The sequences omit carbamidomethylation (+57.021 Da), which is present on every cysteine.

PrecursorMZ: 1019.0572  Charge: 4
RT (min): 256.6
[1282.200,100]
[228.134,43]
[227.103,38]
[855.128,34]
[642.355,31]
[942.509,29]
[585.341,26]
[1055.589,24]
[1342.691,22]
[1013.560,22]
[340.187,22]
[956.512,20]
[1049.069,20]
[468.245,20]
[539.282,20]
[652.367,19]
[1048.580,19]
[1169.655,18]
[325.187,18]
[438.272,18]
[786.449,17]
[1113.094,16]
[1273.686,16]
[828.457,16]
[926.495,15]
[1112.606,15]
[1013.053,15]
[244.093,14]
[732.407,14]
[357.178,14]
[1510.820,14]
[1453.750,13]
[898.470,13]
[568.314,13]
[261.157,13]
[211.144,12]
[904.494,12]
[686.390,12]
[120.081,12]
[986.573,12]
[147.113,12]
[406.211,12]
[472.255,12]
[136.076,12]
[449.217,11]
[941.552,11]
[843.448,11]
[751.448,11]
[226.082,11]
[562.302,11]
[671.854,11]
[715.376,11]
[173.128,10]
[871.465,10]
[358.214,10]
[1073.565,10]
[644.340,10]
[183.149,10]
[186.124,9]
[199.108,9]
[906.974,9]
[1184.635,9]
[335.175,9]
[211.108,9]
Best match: INPLFTGQALLENVPEIQALVQTLQGPFHTAGLLNMGK (prob. 0.99)
PTMs: none
Calculated mass: 4072.1820 Da
Precursor mass error: +4.4 ppm
Protein match: 2-oxoadipate dehydrogenase complex component E1 (DHTKD1, Q96HY7)
Taxon: Homo sapiens
Order taken from the database: I1-N2, G7-Q8, L11-V14, P15-I17, Q22-Q25, G26-H29, T30-A31, G32-L33, M36-G37
Peak labels:
[1282.200,100] [y24^2]
[228.134,43] [b2]
[227.103,38] [int. PE]
[855.128,34] [y24^3]
[642.355,31] [?]
[942.509,29] [b9]
[585.341,26] [b5]
[1055.589,24] [b10]
[1342.691,22] [y13]
[1013.560,22] [y19^2 isotope]
[340.187,22] [int. PEI]
[956.512,20] [y18^2]
[1049.069,20] [?]
[468.245,20] [int. PEIQ]
[539.282,20] [int. PEIQA]
[652.367,19] [int. PEIQAL]
[1048.580,19] [y20^2]
[1169.655,18] [?]
[325.187,18] [b3]
[438.272,18] [b4]
[786.449,17] [?]
[1113.094,16] [?]
[1273.686,16] [y24-NH3^2]
[828.457,16] [?]
[926.495,15] [?]
[1112.606,15] [y21^2]
[1013.053,15] [y19^2]
[244.093,14] [int. EN]
[732.407,14] [y7]
[357.178,14] [int. LEN]
[1510.820,14] [b14]
[1453.750,13] [?]
[898.470,13] [y17-NH3^2]
[568.314,13] [b5-NH3]
[261.157,13] [?]
[211.144,12] [int. PL]
[904.494,12] [y9]
[686.390,12] [b6]
[120.081,12] [Imm-F]
[986.573,12] [?]
[147.113,12] [y1]
[406.211,12] [?]
[472.255,12] [int. NPLF]
[136.076,12] [?]
[449.217,11] [y4]
[941.552,11] [?]
[843.448,11] [?]
[751.448,11] [?]
[226.082,11] [int. EN-H2O]
[562.302,11] [y5]
[671.854,11] [y13^2]
[715.376,11] [y7-NH3]
[173.128,10] [?]
[871.465,10] [b8]
[358.214,10] [int. PLF]
[1073.565,10] [?]
[644.340,10] [int. PLFTGQ]
[183.149,10] [int. PL-CO]
[186.124,9] [y2-H2O]
[199.108,9] [int. PE-CO]
[906.974,9] [y17^2]
[1184.635,9] [?]
[335.175,9] [y3]
[211.108,9] [b2-NH3]

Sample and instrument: The sample comes from Homo sapiens. Recorded for this sample: material: cell line; strain: KURAMOCHI. Protease used: trypsin. MS/MS fragmentation: HCD.